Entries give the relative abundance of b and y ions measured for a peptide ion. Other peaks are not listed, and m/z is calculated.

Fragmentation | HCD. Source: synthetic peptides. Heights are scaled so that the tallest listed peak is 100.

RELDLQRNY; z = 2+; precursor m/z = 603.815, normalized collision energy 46
182.081 / 6.0% y1
286.151 / 11.0% b2
296.124 / 2.0% y2
399.235 / 8.0% b3
452.225 / 2.0% y3
456.257 / 3.0% b7++
513.278 / 6.0% b8++
514.262 / 100.0% b4
580.284 / 2.0% y4
627.346 / 21.0% b5
693.368 / 12.0% y5
755.405 / 20.0% b6
808.395 / 5.0% y6
921.479 / 4.0% y7

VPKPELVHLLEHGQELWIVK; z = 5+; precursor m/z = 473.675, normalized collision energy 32
147.113 / 82.9% y1
197.128 / 8.5% b2
246.181 / 81.7% y2
273.176 / 4.9% y4++
325.223 / 7.3% b3
359.265 / 40.2% y3
450.769 / 7.3% b8++
483.945 / 2.4% b13+++
507.311 / 3.7% b9++
526.631 / 13.4% b14+++
534.631 / 12.2% y13+++
545.345 / 35.4% y4
551.319 / 2.4% b5
555.309 / 21.9% y9++
567.654 / 2.4% y14+++
569.646 / 30.5% b15+++
605.349 / 6.1% y15+++
607.340 / 3.7% b16+++
619.830 / 4.9% y10++
648.363 / 4.9% y16+++
658.429 / 12.2% y5
664.403 / 9.8% b6
669.367 / 3.7% b17+++
676.372 / 18.3% y11++
680.714 / 100.0% y17+++
696.904 / 2.4% b12++
723.412 / 7.3% y18+++
725.414 / 6.1% b13++
732.914 / 18.3% y12++
763.471 / 6.1% b7
787.471 / 13.4% y6
801.444 / 31.7% y13++
850.978 / 12.2% y14++
853.965 / 9.8% b15++
907.520 / 17.1% y15++
910.507 / 3.7% b16++
915.530 / 4.9% y7
972.041 / 8.5% y16++
972.551 / 29.3% y8
1020.568 / 2.4% y17++
1109.610 / 7.3% y9
1238.653 / 3.7% y10
1351.737 / 3.7% y11

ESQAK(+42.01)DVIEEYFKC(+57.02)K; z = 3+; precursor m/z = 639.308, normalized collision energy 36
147.113 / 12.0% y1
217.082 / 5.0% b2
307.143 / 81.0% y2
345.140 / 5.0% b3
373.189 / 12.0% y5++
416.178 / 3.0% b4
435.238 / 59.0% y3
437.710 / 3.0% y6++
457.235 / 9.0% b8++
502.231 / 10.0% y7++
558.773 / 31.0% y8++
582.307 / 57.0% y4
586.283 / 10.0% b5
608.308 / 8.0% y9++
665.821 / 16.0% y10++
745.370 / 53.0% y5
750.874 / 14.0% y11++
786.392 / 8.0% y12++
874.413 / 46.0% y6
1003.455 / 100.0% y7
1116.539 / 53.0% y8
1215.608 / 14.0% y9
1330.635 / 24.0% y10

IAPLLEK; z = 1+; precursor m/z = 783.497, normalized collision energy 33
147.113 / 6.0% y1
185.128 / 3.0% b2
276.155 / 13.0% y2
282.181 / 22.0% b3
389.239 / 30.0% y3
395.265 / 21.0% b4
502.324 / 6.0% y4
508.349 / 9.0% b5
599.376 / 100.0% y5
637.392 / 5.0% b6
670.413 / 14.0% y6

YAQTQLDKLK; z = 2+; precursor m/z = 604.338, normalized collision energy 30
147.113 / 65.0% y1
235.108 / 36.0% b2
260.197 / 13.0% y2
363.166 / 24.0% b3
388.292 / 24.0% y3
423.258 / 5.0% y7++
487.287 / 33.0% y8++
503.319 / 16.0% y4
522.806 / 58.0% y9++
592.273 / 6.0% b5
616.403 / 25.0% y5
744.461 / 26.0% y6
820.384 / 6.0% b7
845.509 / 100.0% y7
948.479 / 8.0% b8
973.568 / 45.0% y8
1044.605 / 23.0% y9
1061.563 / 10.0% b9

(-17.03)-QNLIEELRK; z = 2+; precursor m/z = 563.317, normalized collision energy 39
147.113 / 5.0% y1
226.082 / 15.0% b2
303.214 / 10.0% y2
337.695 / 2.0% y5++
339.166 / 48.0% b3
394.237 / 9.0% y6++
416.298 / 39.0% y3
450.779 / 2.0% y7++
452.250 / 6.0% b4
545.341 / 37.0% y4
674.383 / 100.0% y5
787.467 / 31.0% y6
900.551 / 3.0% y7

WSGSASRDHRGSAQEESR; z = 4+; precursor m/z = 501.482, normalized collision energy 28
262.151 / 9.0% y2
274.119 / 3.0% b2
391.194 / 3.0% y3
492.718 / 6.0% b9++
520.236 / 3.0% y4
529.252 / 1.0% y14+++
558.263 / 5.0% y15+++
577.270 / 42.0% y16+++
578.776 / 44.0% y10++
606.281 / 100.0% y17+++
610.270 / 2.0% b17+++

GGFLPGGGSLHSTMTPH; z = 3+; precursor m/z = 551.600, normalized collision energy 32
115.050 / 1.0% b2
156.077 / 30.0% y1
253.130 / 70.0% y2
262.119 / 82.0% b3
354.177 / 6.0% y3
375.203 / 5.0% b4
405.682 / 4.0% y7++
485.218 / 2.0% y4
505.740 / 1.0% y9++
534.251 / 2.0% y10++
562.761 / 11.0% y11++
586.265 / 4.0% y5
591.272 / 20.0% y12++
639.798 / 100.0% y13++
673.297 / 13.0% y6
696.340 / 3.0% y14++
810.356 / 11.0% y7
923.440 / 2.0% y8
1010.472 / 2.0% y9
1124.515 / 2.0% y11
1181.537 / 3.0% y12

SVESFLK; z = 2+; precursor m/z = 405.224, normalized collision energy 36
147.113 / 92.0% y1
187.108 / 50.0% b2
260.197 / 100.0% y2
316.150 / 7.0% b3
407.265 / 19.0% y3
494.297 / 40.0% y4
623.340 / 49.0% y5
722.408 / 4.0% y6